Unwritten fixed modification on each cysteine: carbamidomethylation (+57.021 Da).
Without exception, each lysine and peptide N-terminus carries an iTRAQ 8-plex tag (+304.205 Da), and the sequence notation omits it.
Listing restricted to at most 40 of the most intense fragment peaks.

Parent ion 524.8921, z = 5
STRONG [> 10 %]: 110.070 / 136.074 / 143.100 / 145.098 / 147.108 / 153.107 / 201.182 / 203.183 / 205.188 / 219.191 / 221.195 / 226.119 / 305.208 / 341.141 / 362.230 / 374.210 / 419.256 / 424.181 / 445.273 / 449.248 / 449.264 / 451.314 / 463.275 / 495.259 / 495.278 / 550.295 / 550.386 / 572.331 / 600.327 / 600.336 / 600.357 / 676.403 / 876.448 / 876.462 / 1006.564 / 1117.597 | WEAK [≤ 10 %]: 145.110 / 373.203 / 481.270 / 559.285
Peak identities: 451.314 y1 +K, 550.386 y2 +V, 362.230 b1 +G, 463.275 b2 +T, 600.336 b3 +H, 374.210 b4²⁺ +F, 876.448 b5 +E, 495.278 b6²⁺ +I, 1117.597 b7 +Q, 445.273 b2-H2O, 550.295 b7-H2O²⁺, 600.327 b8-NH3²⁺, 226.119 internal QP, 341.141 internal PQD, 110.070 imm H
Leading candidate: GTHFEIQVQPQDTVADVK
Estimated probability: 0.99
Calculated mass: 2619.4118 Da; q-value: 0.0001; Species: Arachis hypogaea; Order taken from the database: V8-D16

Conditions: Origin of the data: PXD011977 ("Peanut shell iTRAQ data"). The sample is from Arachis hypogaea. Recorded for this sample: run type: fraction series; material: shell; extract: high-pH reversed-phase peptide fraction; itraq channels: mixed treatment conditions. Digestion was done with trypsin. The mass spectrometer was TripleTOF 5600.